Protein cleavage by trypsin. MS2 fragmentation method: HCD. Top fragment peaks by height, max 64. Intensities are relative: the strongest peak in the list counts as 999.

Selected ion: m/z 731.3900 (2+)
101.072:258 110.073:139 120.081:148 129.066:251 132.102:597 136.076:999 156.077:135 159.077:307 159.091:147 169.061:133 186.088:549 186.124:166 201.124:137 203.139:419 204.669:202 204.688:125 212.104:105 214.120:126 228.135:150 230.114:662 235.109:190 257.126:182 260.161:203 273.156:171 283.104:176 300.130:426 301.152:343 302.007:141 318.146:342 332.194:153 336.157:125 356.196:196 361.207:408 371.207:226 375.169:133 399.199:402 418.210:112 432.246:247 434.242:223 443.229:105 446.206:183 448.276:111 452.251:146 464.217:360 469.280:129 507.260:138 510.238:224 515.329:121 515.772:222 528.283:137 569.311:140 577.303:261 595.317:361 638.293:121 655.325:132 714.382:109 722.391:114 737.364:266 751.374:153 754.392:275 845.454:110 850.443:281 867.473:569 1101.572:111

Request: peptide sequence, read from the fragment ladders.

The 2+ precursor at m/z 731.3900 corresponds to a neutral mass of 1460.765 Da.

y-ion series, C-terminus onward, starting at 19.018 (water plus a proton):
y1 132.102: +113.084 = L/I
y2 203.139: +71.037 = A
y3 260.161: +57.022 = G
y4 361.207: +101.046 = T
y5 432.246: +71.039 = A
y6 595.317: +163.071 = Y
The gap from the last y ion to the whole peptide (MH+) is 866.46, which corresponds to an unresolved gap

The b-ion series, read from the N-terminus, with a start of 1.007 (one proton):
b2 186.088: +185.081 = possibly A + N, or G + Q
b3 300.130: +114.042 = N
b4 399.199: +99.069 = V
b6 655.325: +256.126 = a gap consistent with Q + Q
b7 754.392: +99.067 = V
b8 867.473: +113.081 = L/I
b10 1101.572: +234.099 = possibly A + Y, or F + S, or H + P

Partial sequence: [185.081 Da]NV[256.126 Da]VLYATGAL. Any L could be I.

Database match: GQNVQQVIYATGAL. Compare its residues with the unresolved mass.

GQ weighs 185.080, for the gap of 185.081.
QQ weighs 256.117, for the gap of 256.126.
Its calculated mass is 1460.762 Da, and the precursor gives 1460.765.

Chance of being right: 0.99
Fragment matches: imm. Q (101.07) | int. GA (129.07) | y1 (132.10) | imm. Y (136.08) | int. TG (159.08) | b2-NH3 (169.06) | b2 (186.09) | int. NV-CO (186.12) | y2 (203.14) | int. ATG-H2O (212.10) | int. NV (214.12) | int. VQ (228.14) | int. ATG (230.11) | int. YA (235.11) | int. QQ (257.13) | y3 (260.16) | b3-NH3 (283.10) | b3 (300.13) | int. ATGA (301.15) | int. YAT-H2O (318.15) | int. YAT (336.16) | int. VQQ (356.20) | y4 (361.21) | a4 (371.21) | b4 (399.20) | y5 (432.25) | int. QQVI (469.28) | b5-NH3 (510.24) | y6-H2O (577.30) | y6 (595.32) | b6-NH3 (638.29) | b6 (655.33) | parent-H2O 2+ (722.39) | b7-NH3 (737.36) | b7 (754.39) | b8-NH3 (850.44) | b8 (867.47) | b10 (1101.57)